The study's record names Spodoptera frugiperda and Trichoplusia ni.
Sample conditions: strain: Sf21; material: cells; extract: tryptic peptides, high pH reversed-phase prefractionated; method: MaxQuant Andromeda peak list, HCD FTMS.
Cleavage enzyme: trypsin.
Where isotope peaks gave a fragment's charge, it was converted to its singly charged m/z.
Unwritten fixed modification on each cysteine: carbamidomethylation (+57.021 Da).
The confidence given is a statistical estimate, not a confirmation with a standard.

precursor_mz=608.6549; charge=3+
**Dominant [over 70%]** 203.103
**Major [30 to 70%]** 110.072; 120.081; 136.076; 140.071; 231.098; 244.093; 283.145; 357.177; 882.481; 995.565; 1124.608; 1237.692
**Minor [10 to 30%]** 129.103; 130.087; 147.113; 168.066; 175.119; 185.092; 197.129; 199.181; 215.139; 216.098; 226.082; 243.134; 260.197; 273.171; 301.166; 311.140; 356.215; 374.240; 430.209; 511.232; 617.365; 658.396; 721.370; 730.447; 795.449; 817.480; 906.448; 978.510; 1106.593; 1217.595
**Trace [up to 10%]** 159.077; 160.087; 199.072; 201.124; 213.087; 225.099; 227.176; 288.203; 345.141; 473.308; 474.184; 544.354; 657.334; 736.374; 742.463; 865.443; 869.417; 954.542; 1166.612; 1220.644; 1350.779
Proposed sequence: TENEILELSHNAVNLK
Match probability: 0.99
Calculated monoisotopic mass: 1822.9425 Da; Precursor error: +0.2 ppm; Intensity explained: 58%; Bonds covered: 12 of 15; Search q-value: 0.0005; Neutral mass: 1822.943 Da; Stretches of unproven order: T1-E2, H10-A12
Peak annotations: immonium H (110.072) | y1-H2O (129.103) | y1-NH3 (130.087) | y1 (147.113) | int(IL-CO) (199.181) | int(LS) (201.124) | a2 (203.103) | b2-H2O (213.087) | int(EI-CO) (215.139) | int(EN-CO) (216.098) | int(SH) (225.099) | int(EN-H2O) (226.082) | int(IL) (227.176) | b2 (231.098) | int(EI) (243.134) | int(EN) (244.093) | y2 (260.197) | b3 (345.141) | int(NEI) (357.177) | y3 (374.240) | y4 (473.308) | b4 (474.184) | y7 (795.449) | y8 (882.481) | y9 (995.565) | y10-H2O (1106.593) | y10 (1124.608) | y11 (1237.692) | y12 (1350.779)